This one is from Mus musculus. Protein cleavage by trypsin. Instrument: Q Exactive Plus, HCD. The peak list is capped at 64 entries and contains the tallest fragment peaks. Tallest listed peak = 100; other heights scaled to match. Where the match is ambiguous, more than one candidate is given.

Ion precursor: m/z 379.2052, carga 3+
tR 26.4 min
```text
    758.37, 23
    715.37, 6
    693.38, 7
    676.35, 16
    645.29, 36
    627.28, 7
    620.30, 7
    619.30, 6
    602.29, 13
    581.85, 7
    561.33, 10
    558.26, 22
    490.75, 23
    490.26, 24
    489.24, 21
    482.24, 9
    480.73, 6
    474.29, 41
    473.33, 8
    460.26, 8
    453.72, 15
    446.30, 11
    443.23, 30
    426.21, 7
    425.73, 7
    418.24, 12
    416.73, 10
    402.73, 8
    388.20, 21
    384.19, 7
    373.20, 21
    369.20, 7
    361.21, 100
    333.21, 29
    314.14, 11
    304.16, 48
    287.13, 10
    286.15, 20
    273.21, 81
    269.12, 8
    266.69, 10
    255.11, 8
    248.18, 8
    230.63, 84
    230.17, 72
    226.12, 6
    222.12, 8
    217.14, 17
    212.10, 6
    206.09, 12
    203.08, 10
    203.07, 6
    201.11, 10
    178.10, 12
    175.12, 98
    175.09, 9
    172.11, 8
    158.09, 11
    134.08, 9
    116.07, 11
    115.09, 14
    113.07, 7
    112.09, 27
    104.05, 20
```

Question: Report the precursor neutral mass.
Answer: Mass (neutral) 1134.594 Da, computed as (m/z − 1.00728) × 3.

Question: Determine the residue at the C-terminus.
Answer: R, that is, arginine.

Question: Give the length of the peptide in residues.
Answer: Peptide length = 7 residues.

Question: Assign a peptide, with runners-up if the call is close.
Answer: [+229.1629]-MLSDRER (confidence 0.99)

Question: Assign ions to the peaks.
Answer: 175.12 -> y_1, 304.16 -> y_2, 460.26 -> y_3, 230.63 -> y_3^2+, 388.20 -> y_6^2+, 361.21 -> b_1, 474.29 -> b_2, 561.33 -> b_3, 676.35 -> b_4, 416.73 -> b_5^2+, 158.09 -> y_1-17, 286.15 -> y_2-18, 287.13 -> y_2-17, 443.23 -> y_3-17, 222.12 -> y_3-17^2+, 558.26 -> y_4-17, 645.29 -> y_5-17, 758.37 -> y_6-17, 333.21 -> a_1, 446.30 -> a_2, 373.20 -> precursor-18^3+, 203.07 -> SD internal, 104.05 -> imm M, 112.09 -> imm R-17, 230.17 -> cleaved tag

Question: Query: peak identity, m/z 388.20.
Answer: The annotation at m/z 388.20 is y_6^2+, which stands for the last 6 residues (LSDRER), charge 2+.

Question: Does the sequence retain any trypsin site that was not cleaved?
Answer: Yes; the enzyme missed 1, after R5.

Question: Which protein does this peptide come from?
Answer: Lamin-B1 (Lmnb1, P14733), residues 339 to 345.

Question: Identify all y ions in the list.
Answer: y1, y2, y3 and y6.